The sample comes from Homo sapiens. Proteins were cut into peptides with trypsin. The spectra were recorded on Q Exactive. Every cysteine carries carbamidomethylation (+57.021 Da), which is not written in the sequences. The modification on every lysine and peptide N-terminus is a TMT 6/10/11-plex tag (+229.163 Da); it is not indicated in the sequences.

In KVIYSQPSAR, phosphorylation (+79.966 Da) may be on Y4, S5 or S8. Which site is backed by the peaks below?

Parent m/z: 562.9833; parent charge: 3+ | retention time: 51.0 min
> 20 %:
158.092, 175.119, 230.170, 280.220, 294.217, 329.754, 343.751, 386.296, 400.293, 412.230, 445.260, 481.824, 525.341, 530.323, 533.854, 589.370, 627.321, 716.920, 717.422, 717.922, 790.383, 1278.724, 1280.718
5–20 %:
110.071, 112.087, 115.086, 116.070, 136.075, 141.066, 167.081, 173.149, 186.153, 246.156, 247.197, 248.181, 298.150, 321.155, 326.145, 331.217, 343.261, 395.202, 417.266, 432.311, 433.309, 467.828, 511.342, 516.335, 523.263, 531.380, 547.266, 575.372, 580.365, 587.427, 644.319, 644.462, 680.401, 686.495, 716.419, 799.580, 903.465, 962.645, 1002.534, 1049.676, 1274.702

The peptide is KVIYSQPS[+79.9663]AR; the site is S8. What is seen for b(5)^2 at 525.341, b(6)^2 at 589.370 and b(5) at 1049.676 fits S8 and does not fit S5. Modification at S8 explains b(4)^2 at 481.824, b(5)^2 at 525.341 and b(6)^2 at 589.370; modification at Y4 does not.

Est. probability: 95%
Peak assignments:
- y(1), 175.119
- y(2), 246.156
- b(1), 587.427
- b(1)^2, 294.217
- b(2), 686.495
- b(2)^2, 343.751
- b(3), 799.580
- b(3)^2, 400.293
- b(4), 962.645
- b(4)^2, 481.824
- b(5), 1049.676
- b(5)^2, 525.341
- b(6)^2, 589.370
- y(1)-NH3, 158.092
- y(4)-H3PO4, 412.230
- y(6)-H3PO4, 627.321
- y(7)-H3PO4, 790.383
- y(8)-H3PO4, 903.465
- y(9)-H3PO4, 1002.534
- b(5)-H2O^2, 516.335
- b(6)-H2O^2, 580.365
- parent-H3PO4^3, 530.323
- immonium R-NH3, 112.087
- immonium Y, 136.075
- tag ion, 230.170